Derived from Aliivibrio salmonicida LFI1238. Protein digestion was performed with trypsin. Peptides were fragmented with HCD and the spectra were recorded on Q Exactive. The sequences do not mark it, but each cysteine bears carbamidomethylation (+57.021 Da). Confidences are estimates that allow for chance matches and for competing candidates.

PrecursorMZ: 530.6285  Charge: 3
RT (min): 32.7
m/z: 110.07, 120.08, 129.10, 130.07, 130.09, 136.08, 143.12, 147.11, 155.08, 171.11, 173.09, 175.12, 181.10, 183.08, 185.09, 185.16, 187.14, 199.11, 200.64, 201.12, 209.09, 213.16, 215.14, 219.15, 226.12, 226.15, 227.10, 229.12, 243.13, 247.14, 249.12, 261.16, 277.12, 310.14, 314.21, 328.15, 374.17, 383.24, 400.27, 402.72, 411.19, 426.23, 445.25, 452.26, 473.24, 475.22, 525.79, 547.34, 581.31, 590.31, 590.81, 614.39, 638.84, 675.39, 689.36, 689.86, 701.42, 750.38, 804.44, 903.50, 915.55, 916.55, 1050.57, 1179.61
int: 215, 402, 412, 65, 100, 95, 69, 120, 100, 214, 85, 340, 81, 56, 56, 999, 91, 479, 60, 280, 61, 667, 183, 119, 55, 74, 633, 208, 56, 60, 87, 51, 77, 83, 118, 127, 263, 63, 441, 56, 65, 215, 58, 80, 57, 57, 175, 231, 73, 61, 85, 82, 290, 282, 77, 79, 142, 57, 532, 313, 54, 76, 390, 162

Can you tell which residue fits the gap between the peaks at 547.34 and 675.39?
For a gap of 128.05, the match is glutamine (Q), with residue mass 128.06.

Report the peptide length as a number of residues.
13 amino acid residues.

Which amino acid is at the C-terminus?
It is arginine (R).

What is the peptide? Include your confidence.
VLTPEFVEQFPKR 99%

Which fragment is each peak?
120.08: Imm-F, 171.11: TP-28 internal, 175.12: y_1, 181.10: TP-18 internal, 185.16: a_2, 187.14: LT-28 internal, 199.11: TP internal, 200.64: y_3^2, 201.12: VE-28 internal, 209.09: PE-18 internal, 213.16: b_2, 215.14: LT internal, 219.15: FV-28 internal, 226.15: PK internal, 227.10: PE internal, 229.12: VE internal, 247.14: FV internal, 249.12: EF-28 internal, 277.12: EF internal, 310.14: TPE-18 internal, 314.21: b_3, 328.15: TPE internal, 374.17: PEF internal, 383.24: y_3-17, 400.27: y_3, 402.72: y_6^2, 426.23: y_10^3, 452.26: y_7^2, 473.24: PEFV internal, 475.22: TPEF internal, 525.79: y_8^2, 547.34: y_4, 581.31: y_9-18^2, 590.31: y_9^2, 590.81: y_9^2 isotope, 638.84: y_10^2, 675.39: y_5, 689.36: y_11^2, 689.86: y_11^2 isotope, 804.44: y_6, 903.50: y_7, 1050.57: y_8, 1179.61: y_9